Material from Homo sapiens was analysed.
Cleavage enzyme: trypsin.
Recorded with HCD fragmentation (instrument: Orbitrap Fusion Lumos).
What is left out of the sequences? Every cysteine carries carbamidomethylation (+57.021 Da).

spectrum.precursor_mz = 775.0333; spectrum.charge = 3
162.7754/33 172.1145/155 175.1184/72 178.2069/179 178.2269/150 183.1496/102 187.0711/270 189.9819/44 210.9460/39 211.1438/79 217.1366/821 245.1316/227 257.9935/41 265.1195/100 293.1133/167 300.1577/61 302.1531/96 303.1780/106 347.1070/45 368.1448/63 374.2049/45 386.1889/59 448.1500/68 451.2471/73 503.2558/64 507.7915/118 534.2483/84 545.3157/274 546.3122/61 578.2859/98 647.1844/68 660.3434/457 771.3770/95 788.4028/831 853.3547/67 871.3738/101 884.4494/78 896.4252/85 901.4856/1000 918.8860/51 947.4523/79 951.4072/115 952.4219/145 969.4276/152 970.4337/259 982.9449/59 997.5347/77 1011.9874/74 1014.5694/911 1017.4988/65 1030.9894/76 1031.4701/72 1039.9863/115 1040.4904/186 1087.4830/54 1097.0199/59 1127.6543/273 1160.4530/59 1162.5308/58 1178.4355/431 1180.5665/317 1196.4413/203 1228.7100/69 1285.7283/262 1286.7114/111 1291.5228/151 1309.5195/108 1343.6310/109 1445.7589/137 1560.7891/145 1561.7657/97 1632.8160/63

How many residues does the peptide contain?
19 residues in total.

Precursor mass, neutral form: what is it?
Neutral mass: 2322.078 Da; formula: (m/z − 1.00728) × 3.

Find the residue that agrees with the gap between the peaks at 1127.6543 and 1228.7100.
For a gap of 101.0557, the match is threonine (T), with residue mass 101.0477.

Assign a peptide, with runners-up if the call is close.
MLGETCADCGTILLQDK(gg)QR
How sure: secure, 99%

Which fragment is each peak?
901.4856 y6, 1014.5694 y7, 788.4028 y5, 217.1366 a2, 660.3434 y4, 1178.4355 b11-H2O, 545.3157 y3, 1127.6543 y8, 187.0711 internal-GE, 1285.7283 y10, 245.1316 b2, 1196.4413 b11, 1040.4904 y17^2+ isotope, 1291.5228 b12-H2O, 1560.7891 y12, 1445.7589 y11, 507.7915 y7^2+, 1039.9863 y17^2+, 1309.5195 b12, 303.1780 y2, 302.1531 b3, 771.3770 y5-NH3, 896.4252 y14^2+, 884.4494 y6-NH3, 997.5347 y7-NH3, 1030.9894 y17-H2O^2+, 451.2471 y6^2+, 1031.4701 y17-NH3^2+, 175.1184 y1, 1228.7100 y9, 448.1500 internal-GETC, 300.1577 internal-LGE, 386.1889 y5-NH3^2+